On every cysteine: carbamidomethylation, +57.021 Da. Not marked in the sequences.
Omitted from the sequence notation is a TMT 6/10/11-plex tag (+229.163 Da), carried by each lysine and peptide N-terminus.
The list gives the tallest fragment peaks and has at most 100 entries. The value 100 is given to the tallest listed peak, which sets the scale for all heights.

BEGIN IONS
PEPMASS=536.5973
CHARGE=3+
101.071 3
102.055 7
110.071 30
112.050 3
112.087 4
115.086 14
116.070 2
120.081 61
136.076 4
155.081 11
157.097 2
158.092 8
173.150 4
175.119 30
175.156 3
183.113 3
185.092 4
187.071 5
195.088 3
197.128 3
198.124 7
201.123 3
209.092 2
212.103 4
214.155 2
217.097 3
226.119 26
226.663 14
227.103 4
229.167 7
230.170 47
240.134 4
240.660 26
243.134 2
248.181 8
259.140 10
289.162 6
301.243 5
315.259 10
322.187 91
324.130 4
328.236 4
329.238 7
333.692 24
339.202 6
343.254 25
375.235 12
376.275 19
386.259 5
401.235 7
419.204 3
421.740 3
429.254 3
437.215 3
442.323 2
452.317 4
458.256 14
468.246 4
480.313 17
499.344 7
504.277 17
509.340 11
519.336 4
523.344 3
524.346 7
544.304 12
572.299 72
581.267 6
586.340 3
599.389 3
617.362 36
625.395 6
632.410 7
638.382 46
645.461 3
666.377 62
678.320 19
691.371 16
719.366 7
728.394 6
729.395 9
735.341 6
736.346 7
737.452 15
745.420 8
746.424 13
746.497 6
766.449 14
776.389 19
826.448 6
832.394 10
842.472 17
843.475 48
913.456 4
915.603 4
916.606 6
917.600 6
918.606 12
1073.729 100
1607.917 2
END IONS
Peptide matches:
1) GGGGNFGPGPGSN[Deamidated]FR, very high, 99%
Modifications: deamidation on N13
Explained intensity: 33%
Bond coverage: 11 of 14
Protein match: Heterogeneous nuclear ribonucleoproteins A2/B1 (HNRNPA2B1, P22626)
Observed mass: 1606.770 Da
Fragment annotation: 112.09 immonium R-NH3, 120.08 immonium F, 158.09 y1-NH3, 175.12 y1, 212.10 int(GPG), 230.17 whole tag, 322.19 y2, 401.24 b3, 419.20 y3-H2O, 437.22 y3, 458.26 b4, 544.30 a5, 572.30 b5, 581.27 y5, 678.32 y6, 691.37 a6, 719.37 b6, 735.34 y7, 776.39 b7, 832.39 y8

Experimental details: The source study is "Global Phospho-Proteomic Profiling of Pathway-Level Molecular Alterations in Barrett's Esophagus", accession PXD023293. The biological material was derived from Homo sapiens. The sample: material: esophageal biopsy; multiplexed: Barrett's esophagus, paired adjacent normal and non-Barrett's control biopsies. Proteolysis: trypsin. MS/MS acquired on Q Exactive HF-X. Where isotope peaks gave a fragment's charge, it was converted to its singly charged m/z.